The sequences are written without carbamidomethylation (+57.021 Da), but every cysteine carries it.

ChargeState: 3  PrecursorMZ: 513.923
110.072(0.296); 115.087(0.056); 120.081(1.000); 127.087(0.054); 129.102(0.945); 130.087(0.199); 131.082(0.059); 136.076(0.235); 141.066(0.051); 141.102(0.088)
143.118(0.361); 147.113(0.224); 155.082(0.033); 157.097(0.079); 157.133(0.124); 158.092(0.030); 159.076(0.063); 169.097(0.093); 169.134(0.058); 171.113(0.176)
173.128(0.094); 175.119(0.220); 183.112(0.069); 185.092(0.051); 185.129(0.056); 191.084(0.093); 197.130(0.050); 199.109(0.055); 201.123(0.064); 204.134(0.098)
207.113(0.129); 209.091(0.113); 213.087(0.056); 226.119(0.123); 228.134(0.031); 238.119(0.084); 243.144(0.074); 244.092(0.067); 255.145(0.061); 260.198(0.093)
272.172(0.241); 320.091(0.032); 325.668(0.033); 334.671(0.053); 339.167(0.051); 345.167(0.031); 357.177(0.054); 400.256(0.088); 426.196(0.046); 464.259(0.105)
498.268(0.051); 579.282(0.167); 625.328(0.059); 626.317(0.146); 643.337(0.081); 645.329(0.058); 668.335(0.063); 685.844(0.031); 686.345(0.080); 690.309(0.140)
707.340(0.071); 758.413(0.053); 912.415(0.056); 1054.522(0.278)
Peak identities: y1 = 147.11 | y2 = 260.20 | y4 = 464.26 | y5 = 579.28 | y6 = 707.34 | b2 = 243.14 | b5 = 498.27 | b7 = 686.35 | y1-18 = 129.10 | y1-17 = 130.09 | y4-64 = 400.26 | y6-64 = 643.34 | y6-17 = 690.31 | y6-18^2+ = 345.17 | b2-17 = 226.12 | b7-18 = 668.34 | b7-18^2+ = 334.67 | internal-DGM[Oxidation] = 320.09 | internal-PTGT = 357.18 | imm F = 120.08
ID: NKPTGTSFQDGM[Oxidation]LK
Reliability: 99%
Chemical formula: C65H106N18O23S | Calculated mass: 1538.7399 Da | Cleavages seen: 8 of 13 | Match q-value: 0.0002 | Protein: magnesium chelatase (PANT1444_LOCUS16355, A0A6T7T859) | Residues: 184-197 | Protein's organism: Phaeocystis antarctica | Residues the ladder does not order: N1-K2, P3-G5, T6-S7, G11-M12

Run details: Organism: Phaeocystis antarctica. For digestion, trypsin was used. Instrument: Q Exactive.